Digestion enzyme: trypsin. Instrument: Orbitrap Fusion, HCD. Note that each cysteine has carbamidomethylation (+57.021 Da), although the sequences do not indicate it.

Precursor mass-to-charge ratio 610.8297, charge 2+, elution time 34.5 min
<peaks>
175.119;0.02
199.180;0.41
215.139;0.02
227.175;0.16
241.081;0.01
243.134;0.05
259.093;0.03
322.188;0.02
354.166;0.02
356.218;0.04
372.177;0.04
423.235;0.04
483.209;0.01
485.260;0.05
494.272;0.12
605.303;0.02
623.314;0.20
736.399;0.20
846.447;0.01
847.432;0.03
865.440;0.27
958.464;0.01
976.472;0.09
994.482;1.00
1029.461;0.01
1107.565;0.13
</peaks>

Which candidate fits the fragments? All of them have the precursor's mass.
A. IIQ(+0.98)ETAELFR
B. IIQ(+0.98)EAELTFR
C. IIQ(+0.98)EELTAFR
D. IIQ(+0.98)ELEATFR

Answer: D
Totals of matched b and y ions: 9 for A, 10 for B, 10 for C and 12 for D.

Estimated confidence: 0.99
What each peak is:
* 175.119 = y1
* 322.188 = y2
* 423.235 = y3
* 494.272 = y4
* 623.314 = y5
* 736.399 = y6
* 865.440 = y7
* 994.482 = y8
* 1107.565 = y9
* 227.175 = b2
* 356.218 = b3
* 485.260 = b4
* 605.303 = y5-H2O
* 847.432 = y7-H2O
* 976.472 = y8-H2O
* 199.180 = a2
* 215.139 = int. IQ(+0.98)-CO
* 241.081 = int. Q(+0.98)E-H2O
* 243.134 = int. IQ(+0.98)
* 259.093 = int. Q(+0.98)E
* 354.166 = int. IQ(+0.98)E-H2O
* 372.177 = int. IQ(+0.98)E